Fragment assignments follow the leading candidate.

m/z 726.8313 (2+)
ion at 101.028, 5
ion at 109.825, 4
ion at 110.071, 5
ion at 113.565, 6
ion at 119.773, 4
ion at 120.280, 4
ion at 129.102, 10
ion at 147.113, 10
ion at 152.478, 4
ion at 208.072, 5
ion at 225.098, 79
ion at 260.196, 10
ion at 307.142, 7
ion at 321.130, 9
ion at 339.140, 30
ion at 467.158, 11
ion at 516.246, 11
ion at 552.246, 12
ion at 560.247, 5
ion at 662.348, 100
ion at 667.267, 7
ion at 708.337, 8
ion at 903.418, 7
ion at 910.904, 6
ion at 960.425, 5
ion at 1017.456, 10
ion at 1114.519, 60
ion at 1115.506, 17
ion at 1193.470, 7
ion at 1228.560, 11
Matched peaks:
147.113	y1 +K
260.196	y2 +I
903.418	y8
1017.456	y10 +GG
1114.519	y11 +P
1228.560	y12 +N
225.098	b2 +SH
339.140	b3 +N
1193.470	b12
129.102	y1-H2O
321.130	b3-H2O
110.071	H immonium
Leading candidate: SHNPGGPENDMGIK
Confidence: probable, 90%
PTMs: none; Molecular formula: C59H93N19O22S; Theoretical neutral mass: 1451.6463 Da; Mass error: +1.2 ppm; Intensity explained: 53%; Observed mass: 1451.648 Da

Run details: Digestion protease: trypsin. Fragmentation technique: HCD.